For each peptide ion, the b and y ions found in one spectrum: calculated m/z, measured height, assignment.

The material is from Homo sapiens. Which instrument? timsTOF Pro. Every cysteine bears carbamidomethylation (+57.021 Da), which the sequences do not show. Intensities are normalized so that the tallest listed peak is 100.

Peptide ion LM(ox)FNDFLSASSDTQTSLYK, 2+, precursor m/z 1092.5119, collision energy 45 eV
261.127 ... 46% (b2); 310.176 ... 43% (y2); 408.195 ... 100% (b3); 423.260 ... 66% (y3);
510.292 ... 32% (y4); 522.238 ... 24% (b4); 611.340 ... 28% (y5); 637.265 ... 66% (b5);
739.398 ... 29% (y6); 784.333 ... 43% (b6); 840.446 ... 33% (y7); 897.417 ... 31% (b7);
955.473 ... 37% (y8); 984.450 ... 41% (b8); 1042.505 ... 34% (y9); 1055.487 ... 35% (b9);
1129.537 ... 25% (y10); 1142.519 ... 4% (b10); 1200.574 ... 46% (y11); 1287.606 ... 26% (y12);
1344.578 ... 34% (b12); 1400.690 ... 18% (y13)

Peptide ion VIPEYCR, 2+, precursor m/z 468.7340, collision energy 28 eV
335.150 ... 16% (y2); 498.213 ... 44% (y3); 627.255 ... 78% (y4); 724.308 ... 100% (y5);
837.392 ... 13% (y6)

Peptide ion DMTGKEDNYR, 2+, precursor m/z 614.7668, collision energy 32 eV
247.075 ... 70% (b2); 338.182 ... 86% (y2); 452.225 ... 63% (y3); 567.252 ... 100% (y4);
662.281 ... 34% (b6); 696.295 ... 68% (y5); 777.308 ... 8% (b7); 824.390 ... 47% (y6);
881.411 ... 66% (y7); 982.459 ... 69% (y8)

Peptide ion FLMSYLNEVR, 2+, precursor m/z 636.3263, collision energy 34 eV
261.160 ... 100% (b2); 403.230 ... 57% (y3); 517.273 ... 31% (y4); 630.357 ... 65% (y5);
793.420 ... 31% (y6); 880.452 ... 56% (y7); 1011.493 ... 69% (y8)

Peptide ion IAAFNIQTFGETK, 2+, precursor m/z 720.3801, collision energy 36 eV
517.277 ... 56% (b5); 581.293 ... 100% (y5); 630.361 ... 40% (b6); 682.341 ... 37% (y6);
810.399 ... 93% (y7); 859.467 ... 71% (b8); 923.483 ... 42% (y8); 1037.526 ... 52% (y9);
1184.595 ... 42% (y10)

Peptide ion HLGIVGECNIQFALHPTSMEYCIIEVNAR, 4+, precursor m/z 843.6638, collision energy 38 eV
251.150 ... 34% (b2); 360.199 ... 41% (y3); 407.743 ... 46% (y7²⁺); 459.267 ... 91% (y4);
490.735 ... 20% (b9²⁺); 520.324 ... 32% (b5); 547.277 ... 64% (b10²⁺); 577.346 ... 22% (b6);
588.310 ... 100% (y5); 611.306 ... 41% (b11²⁺); 684.840 ... 38% (b12²⁺); 701.394 ... 55% (y6);
706.388 ... 26% (b7); 720.359 ... 41% (b13²⁺); 776.901 ... 46% (b14²⁺); 814.478 ... 41% (y7);
866.419 ... 14% (b8); 966.969 ... 31% (y16²⁺); 974.509 ... 30% (y8); 980.462 ... 20% (b9);
1002.487 ... 30% (y17²⁺); 1053.517 ... 26% (b19²⁺); 1076.022 ... 19% (y18²⁺); 1093.546 ... 21% (b10);
1118.038 ... 34% (b20²⁺); 1140.051 ... 38% (y19²⁺); 1196.593 ... 33% (y20²⁺); 1199.570 ... 39% (b21²⁺);
1221.604 ... 8% (b11); 1266.615 ... 23% (y10); 1279.585 ... 30% (b22²⁺); 1682.788 ... 27% (y14)

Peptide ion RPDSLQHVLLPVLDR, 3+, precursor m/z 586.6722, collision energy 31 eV
300.179 ... 20% (y5²⁺); 369.188 ... 4% (b3); 403.230 ... 17% (y3); 417.714 ... 41% (b7²⁺);
456.220 ... 14% (b4); 467.249 ... 15% (b8²⁺); 502.298 ... 8% (y4); 523.791 ... 14% (b9²⁺);
531.327 ... 15% (y9²⁺); 569.304 ... 40% (b5); 580.333 ... 12% (b10²⁺); 599.351 ... 53% (y5);
678.393 ... 13% (b12²⁺); 695.414 ... 9% (y12²⁺); 697.363 ... 100% (b6); 712.435 ... 19% (y6);
801.454 ... 13% (y14²⁺); 825.519 ... 10% (y7); 834.422 ... 34% (b7); 924.588 ... 29% (y8);
933.490 ... 6% (b8); 1046.574 ... 4% (b9); 1061.647 ... 10% (y9); 1159.658 ... 2% (b10)

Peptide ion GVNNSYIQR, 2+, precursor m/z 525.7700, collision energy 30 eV
303.178 ... 84% (y2); 416.262 ... 80% (y3); 472.215 ... 20% (b5); 579.325 ... 51% (y4);
666.357 ... 100% (y5); 748.362 ... 6% (b7); 780.400 ... 64% (y6); 894.443 ... 50% (y7)

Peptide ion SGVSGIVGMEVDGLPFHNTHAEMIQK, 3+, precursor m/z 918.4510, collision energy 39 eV
388.183 ... 70% (b5); 388.255 ... 84% (y3); 501.267 ... 89% (b6); 600.335 ... 65% (b7);
648.339 ... 68% (y5); 657.357 ... 77% (b8); 788.397 ... 77% (b9); 811.909 ... 95% (y14²⁺);
918.957 ... 100% (y16²⁺); 957.482 ... 59% (y8); 983.478 ... 82% (y17²⁺); 1048.998 ... 81% (y18²⁺);
1071.525 ... 44% (y9); 1077.509 ... 60% (y19²⁺); 1127.043 ... 77% (y20²⁺); 1131.535 ... 72% (b12);
1183.549 ... 17% (b23²⁺); 1183.585 ... 77% (y21²⁺); 1212.096 ... 20% (y22²⁺); 1255.612 ... 74% (y23²⁺)

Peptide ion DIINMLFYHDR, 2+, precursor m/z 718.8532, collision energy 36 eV
229.118 ... 19% (b2); 290.146 ... 51% (y2); 342.202 ... 38% (b3); 427.205 ... 58% (y3);
456.245 ... 29% (b4); 587.286 ... 29% (b5); 590.268 ... 35% (y4); 700.370 ... 35% (b6);
737.337 ... 100% (y5); 847.438 ... 38% (b7); 850.421 ... 79% (y6); 981.461 ... 44% (y7);
1010.502 ... 21% (b8); 1095.504 ... 33% (y8); 1208.588 ... 27% (y9)

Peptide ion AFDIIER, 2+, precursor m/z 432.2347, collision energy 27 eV
219.113 ... 58% (b2); 334.140 ... 50% (b3); 417.246 ... 64% (y3); 530.330 ... 79% (y4);
645.357 ... 100% (y5); 792.425 ... 45% (y6)

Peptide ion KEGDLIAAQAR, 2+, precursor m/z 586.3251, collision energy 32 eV
258.145 ... 14% (b2); 315.166 ... 21% (b3); 374.215 ... 51% (y3); 430.193 ... 52% (b4);
445.252 ... 47% (y4); 516.289 ... 69% (y5); 543.277 ... 20% (b5); 629.373 ... 84% (y6);
656.361 ... 49% (b6); 727.398 ... 29% (b7); 742.457 ... 56% (y7); 798.436 ... 19% (b8);
857.484 ... 35% (y8); 914.505 ... 100% (y9); 1043.548 ... 67% (y10)

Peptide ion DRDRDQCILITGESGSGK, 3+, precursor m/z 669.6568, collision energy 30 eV
329.649 ... 76% (b5²⁺); 435.220 ... 24% (y5); 611.311 ... 28% (y12²⁺); 621.284 ... 71% (y7);
693.843 ... 53% (b11²⁺); 722.332 ... 54% (y8); 722.354 ... 60% (b12²⁺); 830.391 ... 94% (b14²⁺);
835.416 ... 67% (y9); 858.902 ... 96% (b15²⁺); 902.418 ... 100% (b16²⁺); 930.929 ... 53% (b17²⁺);
1349.673 ... 51% (y13)